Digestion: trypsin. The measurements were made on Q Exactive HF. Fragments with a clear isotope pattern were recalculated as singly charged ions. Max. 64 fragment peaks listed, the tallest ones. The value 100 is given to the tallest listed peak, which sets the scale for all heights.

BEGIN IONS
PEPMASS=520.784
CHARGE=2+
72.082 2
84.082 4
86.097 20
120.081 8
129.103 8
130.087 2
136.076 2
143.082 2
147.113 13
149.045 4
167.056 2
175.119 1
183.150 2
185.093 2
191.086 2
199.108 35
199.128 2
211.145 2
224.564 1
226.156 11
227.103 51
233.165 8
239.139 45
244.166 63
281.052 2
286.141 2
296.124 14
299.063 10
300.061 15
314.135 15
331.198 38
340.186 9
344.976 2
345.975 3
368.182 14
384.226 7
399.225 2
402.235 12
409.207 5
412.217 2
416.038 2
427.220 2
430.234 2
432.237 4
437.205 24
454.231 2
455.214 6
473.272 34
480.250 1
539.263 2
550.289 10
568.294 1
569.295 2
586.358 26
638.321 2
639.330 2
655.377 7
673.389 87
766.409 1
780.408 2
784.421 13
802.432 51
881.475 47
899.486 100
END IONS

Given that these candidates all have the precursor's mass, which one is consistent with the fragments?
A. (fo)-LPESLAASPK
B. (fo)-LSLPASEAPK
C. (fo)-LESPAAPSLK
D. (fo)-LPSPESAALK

(A)

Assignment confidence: 90%
Peak identities: 899.49 (y9), 673.39 (y7), 244.17 (y2), 227.10 (internal PE), 802.43 (y8), 881.48 (y9-H2O), 239.14 (b2), 331.20 (y3), 199.11 (internal PE-CO), 473.27 (y5), 586.36 (y6), 437.21 (b4-H2O), 86.10 (L/I immonium), 314.14 (internal PES), 368.18 (b3), 296.12 (internal PES-H2O), 147.11 (y1), 784.42 (y8-H2O), 402.24 (y4), 226.16 (y2-H2O), 550.29 (b5-H2O), 340.19 (a3), 129.10 (y1-H2O), 384.23 (y4-H2O), 655.38 (y7-H2O), 455.21 (b4), 84.08 (K-NH3 immonium), 130.09 (y1-NH3), 185.09 (internal SP), 143.08 (internal AA), 639.33 (b6), 211.15 (a2), 569.30 (internal PESLAA), 427.22 (a4), 568.29 (b5)